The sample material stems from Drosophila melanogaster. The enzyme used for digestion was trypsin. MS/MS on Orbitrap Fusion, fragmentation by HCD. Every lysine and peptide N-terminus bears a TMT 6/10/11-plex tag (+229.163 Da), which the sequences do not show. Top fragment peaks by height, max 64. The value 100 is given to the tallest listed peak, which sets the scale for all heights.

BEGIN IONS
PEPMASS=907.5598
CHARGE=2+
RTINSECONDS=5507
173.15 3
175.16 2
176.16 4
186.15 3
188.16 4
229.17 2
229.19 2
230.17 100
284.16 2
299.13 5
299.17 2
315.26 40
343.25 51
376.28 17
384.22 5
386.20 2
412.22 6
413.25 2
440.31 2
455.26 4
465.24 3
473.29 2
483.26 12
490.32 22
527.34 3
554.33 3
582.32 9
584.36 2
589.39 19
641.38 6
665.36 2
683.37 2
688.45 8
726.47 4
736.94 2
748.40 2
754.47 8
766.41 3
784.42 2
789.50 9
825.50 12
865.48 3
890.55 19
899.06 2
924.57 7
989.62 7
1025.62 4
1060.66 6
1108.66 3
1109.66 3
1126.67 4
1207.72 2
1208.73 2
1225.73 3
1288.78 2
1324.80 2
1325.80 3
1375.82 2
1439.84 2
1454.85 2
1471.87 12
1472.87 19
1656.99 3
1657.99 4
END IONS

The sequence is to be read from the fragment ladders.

In neutral form, the 2+ precursor at m/z 907.5598 has a mass of 1813.105 Da.

The y-ion series, read from the C-terminus, with a start of 19.018 (water plus a proton):
y1 376.28: +357.26 = K(+229.16)
y2 490.32: +114.04 = N
y3 589.39: +99.07 = V
y4 688.45: +99.06 = V
y5 789.50: +101.05 = T
y6 890.55: +101.05 = T
y7 989.62: +99.07 = V
y8 1060.66: +71.04 = A
y? 1471.87: +411.21 = an unread stretch
Step from the final y ion to the whole peptide (MH+): 342.24 = L/I with the terminal +229.16

Series: b; read from: N-terminus; start: a proton (1.007):
b1 343.25: +342.24 = L/I with the terminal +229.16
b2 440.31: +97.06 = P
b3 527.34: +87.03 = S
b4 584.36: +57.02 = G
b5 641.38: +57.02 = G
b6 754.47: +113.09 = L/I
b7 825.50: +71.03 = A
b8 924.57: +99.07 = V
b9 1025.62: +101.05 = T
b10 1126.67: +101.05 = T
b11 1225.73: +99.06 = V
b12 1324.80: +99.07 = V
Beyond the last b ion, up to the whole peptide (MH+, less water): 471.30 = a gap that could be K(+229.16) + N

We match the spectrum to LPSGGLAVTTVVNK, calculated mass 1813.108 Da. The masses do not tell L from I, so that choice is not read from the ladders.

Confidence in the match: 0.99
Fragment assignments: 230.17 (intact tag); 299.13 (internal PSGG); 299.17 (internal GGLA); 315.26 (a1); 343.25 (b1); 376.28 (y1); 412.22 (internal PSGGL); 440.31 (b2); 473.29 (y2-NH3); 483.26 (internal PSGGLA); 490.32 (y2); 527.34 (b3); 584.36 (b4); 589.39 (y3); 641.38 (b5); 688.45 (y4); 726.47 (a6); 754.47 (b6); 789.50 (y5); 825.50 (b7); 890.55 (y6); 899.06 (parent-NH3^2); 924.57 (b8); 989.62 (y7); 1025.62 (b9); 1060.66 (y8); 1108.66 (b10-H2O); 1109.66 (b10-H2O iso1); 1126.67 (b10); 1207.72 (b11-H2O); 1208.73 (b11-H2O iso1); 1225.73 (b11); 1324.80 (b12); 1325.80 (b12 iso1); 1454.85 (y13-NH3); 1471.87 (y13); 1472.87 (y13 iso1)